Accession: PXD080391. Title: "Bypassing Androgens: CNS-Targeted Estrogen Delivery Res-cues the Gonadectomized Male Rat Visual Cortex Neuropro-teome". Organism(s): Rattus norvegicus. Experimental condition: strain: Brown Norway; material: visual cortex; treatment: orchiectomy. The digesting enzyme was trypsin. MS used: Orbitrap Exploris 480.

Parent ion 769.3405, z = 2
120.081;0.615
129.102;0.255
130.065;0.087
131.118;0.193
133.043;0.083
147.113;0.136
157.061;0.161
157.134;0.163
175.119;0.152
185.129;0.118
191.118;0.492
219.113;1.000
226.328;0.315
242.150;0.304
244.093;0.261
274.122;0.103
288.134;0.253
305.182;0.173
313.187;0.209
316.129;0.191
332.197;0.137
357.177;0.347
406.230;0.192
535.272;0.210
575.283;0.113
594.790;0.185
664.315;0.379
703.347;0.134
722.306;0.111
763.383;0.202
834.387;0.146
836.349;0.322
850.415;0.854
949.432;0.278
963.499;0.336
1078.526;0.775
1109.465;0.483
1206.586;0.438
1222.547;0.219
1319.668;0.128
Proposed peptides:
  EWLC[Carbamidomethyl]LNC[Carbamidomethyl]QMQR: high, 99%
Elemental formula: C63H100N20O19S3
Calculated monoisotopic mass: 1536.6636 Da
Backbone bonds with an ion: 6 of 10
Observed mass: 1536.666 Da
Interpreted peaks:
mz,ion
133.04,imm. C(cam)
175.12,y1
288.13,a2
316.13,b2
722.31,y5
836.35,y6
949.43,y7
1109.47,y8
1222.55,y9